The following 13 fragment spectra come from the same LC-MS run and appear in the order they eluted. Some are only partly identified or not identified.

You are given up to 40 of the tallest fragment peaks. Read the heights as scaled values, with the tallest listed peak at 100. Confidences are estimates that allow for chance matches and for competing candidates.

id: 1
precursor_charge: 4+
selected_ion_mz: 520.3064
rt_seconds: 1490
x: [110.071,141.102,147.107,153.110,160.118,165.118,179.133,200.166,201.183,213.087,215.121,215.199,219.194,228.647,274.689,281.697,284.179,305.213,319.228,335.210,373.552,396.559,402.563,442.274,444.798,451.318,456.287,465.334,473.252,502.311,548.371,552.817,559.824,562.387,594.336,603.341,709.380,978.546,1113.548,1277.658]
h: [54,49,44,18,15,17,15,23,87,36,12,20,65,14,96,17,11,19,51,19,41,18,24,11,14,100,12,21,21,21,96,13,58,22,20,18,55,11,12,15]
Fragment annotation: no ion series assigned
Proposed sequence: none found
Precursor neutral mass: 2077.196 Da

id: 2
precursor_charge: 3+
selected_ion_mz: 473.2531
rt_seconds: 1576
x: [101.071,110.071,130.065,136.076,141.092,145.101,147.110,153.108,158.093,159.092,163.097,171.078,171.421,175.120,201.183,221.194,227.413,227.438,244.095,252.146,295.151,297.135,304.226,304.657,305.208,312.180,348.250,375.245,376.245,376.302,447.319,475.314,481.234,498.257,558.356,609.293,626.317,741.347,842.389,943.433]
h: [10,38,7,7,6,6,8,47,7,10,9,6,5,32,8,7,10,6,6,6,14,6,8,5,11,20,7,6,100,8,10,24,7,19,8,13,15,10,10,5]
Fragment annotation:
* 175.120 = y1 +R
* 312.180 = y2 +H
* 498.257 = y3 +W
* 626.317 = y4 +Q
* 741.347 = y5 +N[Deamidated]
* 842.389 = y6 +T
* 943.433 = y7 +T
* 376.245 = b1 +[iTRAQ8plex]-A
* 475.314 = b2 +V
* 158.093 = y1-NH3
* 295.151 = y2-NH3
* 481.234 = y3-NH3
* 609.293 = y4-NH3
* 558.356 = b3-H2O
* 348.250 = a1
* 447.319 = a2
* 244.095 = int. N[Deamidated]Q
* 101.071 = immonium Q
* 110.071 = immonium H
* 159.092 = immonium W
Proposed sequence: [iTRAQ8plex]-AVTTN[Deamidated]QWHR
ID confidence: 0.99
Molecular formula: C55[13C]7H96N19[15N]O18
Calculated mass: 1416.7417 Da
Mass error: -3.0 ppm
Precursor neutral mass: 1416.737 Da
Residues the ladder does not order: none

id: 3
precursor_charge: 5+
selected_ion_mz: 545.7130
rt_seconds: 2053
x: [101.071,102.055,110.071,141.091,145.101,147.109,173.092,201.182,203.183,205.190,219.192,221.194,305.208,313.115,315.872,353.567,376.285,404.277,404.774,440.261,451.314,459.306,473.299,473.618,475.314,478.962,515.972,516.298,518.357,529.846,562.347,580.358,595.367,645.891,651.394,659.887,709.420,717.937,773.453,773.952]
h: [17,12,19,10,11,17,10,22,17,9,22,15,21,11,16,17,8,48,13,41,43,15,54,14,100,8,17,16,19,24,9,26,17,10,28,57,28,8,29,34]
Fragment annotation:
* 451.314 = y1 +K[iTRAQ8plex]
* 580.358 = y2 +E
* 651.394 = y3 +A
* 404.774 = b2^2 +[iTRAQ8plex]-K[iTRAQ8plex]A
* 315.872 = b3^3 +H
* 529.846 = b4^2 +L
* 353.567 = b4^3
* 595.367 = b5^2 +M
* 659.887 = b6^2 +E
* 440.261 = b6^3
* 709.420 = b7^2 +V
* 773.453 = b8^2 +Q
* 515.972 = b8^3
* 562.347 = y2-H2O
* 101.071 = immonium Q
* 102.055 = immonium E
* 110.071 = immonium H
* 305.208 = whole tag
* 773.952 = b8^2 isotope
Proposed sequence: [iTRAQ8plex]-K[iTRAQ8plex]AHLMEVQVN[Deamidated]GGTVAEK[iTRAQ8plex]
ID confidence: 0.85
Next best: something else, probability 0.15
Molecular formula: C98[13C]21H202N31[15N]3O35S
Calculated mass: 2723.5408 Da
Mass error: -4.5 ppm
From protein: Large ribosomal subunit protein uL3 (RPL3, A0A452G2Z1)
Residues: 177-193
Precursor neutral mass: 2723.529 Da
Residues the ladder does not order: K1-A2, V9-V14

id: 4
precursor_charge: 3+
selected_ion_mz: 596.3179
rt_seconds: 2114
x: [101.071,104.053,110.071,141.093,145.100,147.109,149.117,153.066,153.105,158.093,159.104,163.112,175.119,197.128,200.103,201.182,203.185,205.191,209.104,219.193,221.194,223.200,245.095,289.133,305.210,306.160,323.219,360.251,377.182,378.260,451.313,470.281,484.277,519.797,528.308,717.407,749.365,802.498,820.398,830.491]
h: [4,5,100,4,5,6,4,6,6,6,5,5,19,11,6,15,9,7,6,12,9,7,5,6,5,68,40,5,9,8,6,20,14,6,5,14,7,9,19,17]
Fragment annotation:
* 175.119 = y1 +R
* 306.160 = y2 +M
* 749.365 = y6
* 820.398 = y7 +A
* 717.407 = b4
* 830.491 = b5 +L
* 484.277 = b6^2 +H
* 519.797 = b7^2 +A
* 158.093 = y1-NH3
* 289.133 = y2-NH3
* 802.498 = a5
* 200.103 = int. AQ
* 209.104 = int. HA
* 101.071 = immonium Q
* 104.053 = immonium M
* 110.071 = immonium H
* 305.210 = whole tag
Proposed sequence: [iTRAQ8plex]-Q[Ammonia-loss]ISTLHAQVTDMR
ID confidence: 0.70
Next best: something else, probability 0.30
Precursor neutral mass: 1785.932 Da

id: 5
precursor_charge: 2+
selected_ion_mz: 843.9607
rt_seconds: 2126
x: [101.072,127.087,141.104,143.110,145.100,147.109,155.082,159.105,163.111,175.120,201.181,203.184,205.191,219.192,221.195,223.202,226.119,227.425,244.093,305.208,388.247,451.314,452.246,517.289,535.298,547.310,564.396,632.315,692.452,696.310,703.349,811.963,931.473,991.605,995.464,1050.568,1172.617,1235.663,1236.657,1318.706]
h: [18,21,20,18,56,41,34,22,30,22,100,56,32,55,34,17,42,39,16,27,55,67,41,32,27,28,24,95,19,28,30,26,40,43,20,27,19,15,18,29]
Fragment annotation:
* 451.314 = y1 +K[iTRAQ8plex]
* 564.396 = y2 +L
* 692.452 = y3 +Q
* 991.605 = y6 +ALD
* 1235.663 = y8 +EN[Deamidated]
* 452.246 = b1 +[iTRAQ8plex]-M[Oxidation]
* 696.310 = b3 +EN[Deamidated]
* 995.464 = b6 +ALD
* 517.289 = b2-CH4SO
* 632.315 = b3-CH4SO
* 703.349 = b4-CH4SO
* 305.208 = whole tag
* 1236.657 = y8 isotope
Proposed sequence: [iTRAQ8plex]-M[Oxidation]EN[Deamidated]ALDQLK[iTRAQ8plex]
ID confidence: 0.98
Molecular formula: C58[13C]14H123N17[15N]2O24S
Calculated mass: 1685.9119 Da
Mass error: -3.0 ppm
Precursor neutral mass: 1685.907 Da
Residues the ladder does not order: E2-N3, A4-D6

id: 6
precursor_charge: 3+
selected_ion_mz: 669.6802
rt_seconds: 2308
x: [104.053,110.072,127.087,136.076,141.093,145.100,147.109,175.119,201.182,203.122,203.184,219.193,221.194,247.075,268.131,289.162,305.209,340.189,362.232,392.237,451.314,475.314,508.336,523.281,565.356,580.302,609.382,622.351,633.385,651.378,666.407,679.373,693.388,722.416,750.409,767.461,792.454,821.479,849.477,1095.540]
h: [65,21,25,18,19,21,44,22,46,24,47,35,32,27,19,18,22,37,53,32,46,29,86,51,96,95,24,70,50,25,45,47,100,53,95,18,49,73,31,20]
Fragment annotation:
* 451.314 = y1 +K[iTRAQ8plex]
* 508.336 = y2 +G
* 609.382 = y3 +T
* 392.237 = b1 +[iTRAQ8plex]-S
* 523.281 = b2 +M
* 622.351 = b3 +V
* 693.388 = b4 +A
* 792.454 = b5 +V
* 1095.540 = b7 +MD[Carbamidomethyl]
* 104.053 = immonium M
* 305.209 = whole tag
Proposed sequence: [iTRAQ8plex]-SMVAVMD[Carbamidomethyl]SDTTGK[iTRAQ8plex]
ID confidence: 0.25
Next best: [iTRAQ8plex]-SMVAVM[Carbamidomethyl]DSDTTGK[iTRAQ8plex], probability 0.25; [iTRAQ8plex]-SM[Carbamidomethyl]VAVMDSDTTGK[iTRAQ8plex], probability 0.20; something else, probability 0.30
Positional isomers that this scan does not fully resolve.
Precursor neutral mass: 2006.019 Da

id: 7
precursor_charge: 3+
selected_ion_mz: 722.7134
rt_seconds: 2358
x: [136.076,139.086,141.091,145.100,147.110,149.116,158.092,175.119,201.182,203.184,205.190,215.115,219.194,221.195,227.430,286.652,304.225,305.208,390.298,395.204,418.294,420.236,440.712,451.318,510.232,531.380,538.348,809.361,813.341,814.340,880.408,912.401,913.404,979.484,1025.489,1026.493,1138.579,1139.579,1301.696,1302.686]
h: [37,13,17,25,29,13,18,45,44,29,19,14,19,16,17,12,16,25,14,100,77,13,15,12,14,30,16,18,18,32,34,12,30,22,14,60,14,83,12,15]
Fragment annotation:
* 451.318 = y1 +K[iTRAQ8plex]
* 538.348 = y2 +S
* 420.236 = b1 +[iTRAQ8plex]-D
* 809.361 = b4 +C[Carbamidomethyl]TQ
* 880.408 = b5 +A
* 979.484 = b6 +V
* 1302.686 = b9-H2O
* 136.076 = immonium Y
Proposed sequence: [iTRAQ8plex]-DC[Carbamidomethyl]TQAVLLDGSYSK[iTRAQ8plex] picked at isotope +1
ID confidence: 0.80
Next best: something else, probability 0.20
Precursor neutral mass: 2165.118 Da (M+1 peak)

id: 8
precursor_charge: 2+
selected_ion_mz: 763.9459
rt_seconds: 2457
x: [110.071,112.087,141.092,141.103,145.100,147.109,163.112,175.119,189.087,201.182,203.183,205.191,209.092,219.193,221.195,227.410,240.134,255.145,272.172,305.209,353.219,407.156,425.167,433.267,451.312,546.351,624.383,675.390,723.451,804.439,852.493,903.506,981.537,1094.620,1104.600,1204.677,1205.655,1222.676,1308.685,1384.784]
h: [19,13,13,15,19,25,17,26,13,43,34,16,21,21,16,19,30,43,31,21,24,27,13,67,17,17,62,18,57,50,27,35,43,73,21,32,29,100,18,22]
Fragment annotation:
* 175.119 = y1 +R
* 272.172 = y2 +P
* 624.383 = y6
* 723.451 = y7 +V
* 852.493 = y8 +E
* 981.537 = y9 +E
* 1094.620 = y10 +L
* 433.267 = b1 +[iTRAQ8plex]-Q
* 546.351 = b2 +L
* 804.439 = b4 +EE
* 903.506 = b5 +V
* 255.145 = y2-NH3
* 240.134 = int. PAA
* 353.219 = int. PAAL
* 112.087 = immonium R-NH3
Proposed sequence: [iTRAQ8plex]-QLEEVPAALPR
ID confidence: 0.99
Molecular formula: C61[13C]7H115N18[15N]O20
Calculated mass: 1525.8771 Da
Mass error: +0.1 ppm
From protein: Proline and arginine rich end leucine rich repeat protein (PRELP, A0A8C2R371)
Residues: 159-169
Precursor neutral mass: 1525.877 Da
Residues the ladder does not order: P6-L9

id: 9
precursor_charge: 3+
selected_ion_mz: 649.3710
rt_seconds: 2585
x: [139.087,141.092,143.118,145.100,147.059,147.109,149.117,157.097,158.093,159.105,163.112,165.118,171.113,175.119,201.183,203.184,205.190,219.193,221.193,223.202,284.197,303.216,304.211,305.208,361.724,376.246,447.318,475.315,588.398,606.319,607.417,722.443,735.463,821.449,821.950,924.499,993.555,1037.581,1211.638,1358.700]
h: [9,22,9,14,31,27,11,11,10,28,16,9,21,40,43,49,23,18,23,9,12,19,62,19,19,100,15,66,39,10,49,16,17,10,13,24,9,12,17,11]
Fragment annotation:
* 175.119 = y1 +R
* 607.417 = y2 +K[iTRAQ8plex]
* 304.211 = y2^2
* 722.443 = y3 +D
* 361.724 = y3^2
* 924.499 = y5 +SD
* 1037.581 = y6 +L
* 1211.638 = y7 +C[Propionamide]
* 606.319 = y7^2
* 1358.700 = y8 +F
* 376.246 = b1 +[iTRAQ8plex]-A
* 475.315 = b2 +V
* 588.398 = b3 +L
* 735.463 = b4 +F
* 158.093 = y1-NH3
* 447.318 = a2
* 305.208 = whole tag
Proposed sequence: [iTRAQ8plex]-AVLFC[Propionamide]LSDDK[iTRAQ8plex]R
ID confidence: 0.90
Molecular formula: C72[13C]14H144N22[15N]2O24S
Calculated mass: 1945.0916 Da
Mass error: -0.2 ppm
From protein: Cofilin 2 (CFL2, A0A8C2R3H9)
Residues: 56-66
Precursor neutral mass: 1945.091 Da
Residues the ladder does not order: S7-D8

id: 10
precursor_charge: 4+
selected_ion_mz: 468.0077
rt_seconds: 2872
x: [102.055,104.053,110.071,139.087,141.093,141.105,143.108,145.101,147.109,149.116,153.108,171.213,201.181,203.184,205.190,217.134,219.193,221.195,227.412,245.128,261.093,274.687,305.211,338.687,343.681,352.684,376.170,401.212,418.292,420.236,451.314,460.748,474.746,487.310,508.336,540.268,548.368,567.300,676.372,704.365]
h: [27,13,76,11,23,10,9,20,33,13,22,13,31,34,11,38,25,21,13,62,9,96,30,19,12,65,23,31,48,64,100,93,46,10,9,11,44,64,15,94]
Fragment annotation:
* 451.314 = y1 +K[iTRAQ8plex]
* 548.368 = y2 +P
* 274.687 = y2^2
* 420.236 = b1 +[iTRAQ8plex]-N[Deamidated]
* 567.300 = b2 +F
* 704.365 = b3 +H
* 352.684 = b3^2
* 401.212 = b4^2 +P
* 474.746 = b5^2 +F
* 540.268 = b6^2 +M
* 343.681 = b3-H2O^2
* 676.372 = a3
* 217.134 = int. PF-CO
* 245.128 = int. PF
* 102.055 = immonium E
* 104.053 = immonium M
* 110.071 = immonium H
* 305.211 = whole tag
Proposed sequence: [iTRAQ8plex]-N[Deamidated]FHPFMELPK[iTRAQ8plex]
ID confidence: 0.99
Molecular formula: C74[13C]14H133N19[15N]2O21S
Calculated mass: 1868.0116 Da
Mass error: -5.3 ppm
Precursor neutral mass: 1868.002 Da
Residues the ladder does not order: E7-L8

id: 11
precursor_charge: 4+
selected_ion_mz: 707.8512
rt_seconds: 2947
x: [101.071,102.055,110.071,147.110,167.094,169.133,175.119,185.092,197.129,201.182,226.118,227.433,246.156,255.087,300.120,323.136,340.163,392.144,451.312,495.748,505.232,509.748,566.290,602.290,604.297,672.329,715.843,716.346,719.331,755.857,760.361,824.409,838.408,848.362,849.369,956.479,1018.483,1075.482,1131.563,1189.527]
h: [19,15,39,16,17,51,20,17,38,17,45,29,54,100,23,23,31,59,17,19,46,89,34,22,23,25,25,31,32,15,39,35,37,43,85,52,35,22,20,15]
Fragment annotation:
* 175.119 = y1 +R
* 246.156 = y2 +A
* 505.232 = y5 +SGD
* 602.290 = y6 +P
* 760.361 = y8 +AS
* 956.479 = y10 +PV
* 824.409 = b4
* 1018.483 = b5 +H[Carbamidomethyl]
* 509.748 = b5^2
* 1131.563 = b6 +I
* 566.290 = b6^2
* 672.329 = b8^2 +PD
* 715.843 = b9^2 +S
* 755.857 = b10-NH3^2
* 169.133 = int. VP-CO
* 185.092 = int. SP
* 197.129 = int. VP
* 300.120 = int. PDS
* 102.055 = immonium E
* 110.071 = immonium H
* 716.346 = b9^2 isotope
Proposed sequence: [iTRAQ8plex]-FNEEH[Carbamidomethyl]IPDSPFVVPVASPSGDAR
ID confidence: 0.40
Next best: something else, probability 0.60
Precursor neutral mass: 2827.376 Da

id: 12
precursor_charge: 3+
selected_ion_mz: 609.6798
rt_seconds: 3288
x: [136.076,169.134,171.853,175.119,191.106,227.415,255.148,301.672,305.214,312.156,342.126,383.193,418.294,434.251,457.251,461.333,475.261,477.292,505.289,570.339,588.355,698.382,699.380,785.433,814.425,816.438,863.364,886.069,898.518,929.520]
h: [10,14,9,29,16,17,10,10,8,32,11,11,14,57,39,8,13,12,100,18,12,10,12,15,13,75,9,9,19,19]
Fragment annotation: no ion series assigned
Proposed sequence: no reliable match
Precursor neutral mass: 1826.018 Da

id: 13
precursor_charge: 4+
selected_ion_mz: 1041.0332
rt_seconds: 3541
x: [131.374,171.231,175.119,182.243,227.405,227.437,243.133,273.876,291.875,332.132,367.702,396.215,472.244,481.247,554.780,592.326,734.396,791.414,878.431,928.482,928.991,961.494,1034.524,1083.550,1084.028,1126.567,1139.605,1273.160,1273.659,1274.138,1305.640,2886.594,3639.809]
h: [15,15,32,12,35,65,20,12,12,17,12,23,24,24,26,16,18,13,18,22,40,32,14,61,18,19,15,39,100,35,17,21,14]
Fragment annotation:
* 175.119 = y1 +R
* 928.482 = y14^2
* 1034.524 = y16^2 +PD
* 1139.605 = y18^2 +LP
* 592.326 = b3 +[iTRAQ8plex]-GTE
* 734.396 = b5 +AA
* 791.414 = b6 +G
* 1126.567 = b9 +STF
* 961.494 = b8-H2O
* 928.991 = y14^2 isotope
Proposed sequence: [iTRAQ8plex]-GTEAAGSTFLEAIPM[Oxidation]SLPPDVEFNRPFLC[Carbamidomethyl]ILYD[Methyl]R
ID confidence: 0.10
Next best: [iTRAQ8plex]-GTEAAGSTFLEAIPM[Oxidation]SLPPDVE[Methyl]FNRPFLC[Carbamidomethyl]ILYDR, probability 0.10; [iTRAQ8plex]-GTEAAGSTFLEAIPM[Oxidation]SLPPDVEFNR[Methyl]PFLC[Carbamidomethyl]ILYDR, probability 0.05; [iTRAQ8plex]-GTEAAGSTFLEAIP[Oxidation]MSLPPDVE[Methyl]FNRPFLC[Carbamidomethyl]ILYDR, probability 0.05; something else, probability 0.70
Positional isomers that this scan does not fully resolve.
Precursor neutral mass: 4160.104 Da

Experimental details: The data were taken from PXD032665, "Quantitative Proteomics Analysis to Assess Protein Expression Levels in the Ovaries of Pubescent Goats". organism=Capra hircus. Conditions of this sample: strain: Anhui white goat; material: ovary; itraq mix: prepubertal and pubertal ovaries. Proteins were cut into peptides with trypsin. Analysis was carried out on Q Exactive HF.